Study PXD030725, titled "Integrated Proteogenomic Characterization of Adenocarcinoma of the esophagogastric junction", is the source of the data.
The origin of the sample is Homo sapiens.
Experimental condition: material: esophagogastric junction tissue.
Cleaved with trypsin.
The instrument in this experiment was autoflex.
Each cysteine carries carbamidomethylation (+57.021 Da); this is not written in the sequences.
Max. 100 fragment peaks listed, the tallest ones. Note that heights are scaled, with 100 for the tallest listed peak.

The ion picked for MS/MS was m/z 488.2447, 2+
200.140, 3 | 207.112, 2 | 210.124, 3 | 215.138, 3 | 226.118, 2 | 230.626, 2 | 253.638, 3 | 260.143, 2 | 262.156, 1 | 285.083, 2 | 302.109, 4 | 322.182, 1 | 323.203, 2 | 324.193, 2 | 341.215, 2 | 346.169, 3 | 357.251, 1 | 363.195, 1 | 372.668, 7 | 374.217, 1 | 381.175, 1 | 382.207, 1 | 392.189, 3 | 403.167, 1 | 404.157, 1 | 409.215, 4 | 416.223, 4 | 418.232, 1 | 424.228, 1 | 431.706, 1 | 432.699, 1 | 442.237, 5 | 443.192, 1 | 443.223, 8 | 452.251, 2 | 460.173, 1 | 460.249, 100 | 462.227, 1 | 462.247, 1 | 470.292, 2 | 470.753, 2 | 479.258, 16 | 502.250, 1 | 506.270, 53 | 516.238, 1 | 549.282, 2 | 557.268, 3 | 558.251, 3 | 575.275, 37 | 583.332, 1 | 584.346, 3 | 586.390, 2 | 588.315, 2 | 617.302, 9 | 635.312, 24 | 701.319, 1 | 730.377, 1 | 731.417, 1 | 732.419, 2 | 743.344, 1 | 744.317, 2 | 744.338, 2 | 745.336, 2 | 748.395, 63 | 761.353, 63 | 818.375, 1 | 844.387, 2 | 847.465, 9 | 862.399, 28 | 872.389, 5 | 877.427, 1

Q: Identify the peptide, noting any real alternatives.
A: LTWDPTSR [99%]

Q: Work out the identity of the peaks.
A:
m/z 215.138: b2
m/z 230.626: y4^2
m/z 346.169: y3-NH3
m/z 363.195: y3
m/z 372.668: y6-NH3^2
m/z 381.175: y6^2
m/z 431.706: y7^2
m/z 442.237: y4-H2O
m/z 443.223: y4-NH3
m/z 460.249: y4
m/z 516.238: b4
m/z 557.268: y5-H2O
m/z 558.251: y5-NH3
m/z 575.275: y5
m/z 743.344: y6-H2O
m/z 744.338: y6-NH3
m/z 761.353: y6
m/z 844.387: y7-H2O
m/z 862.399: y7

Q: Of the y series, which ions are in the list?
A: y3, y4, y5, y6 and y7.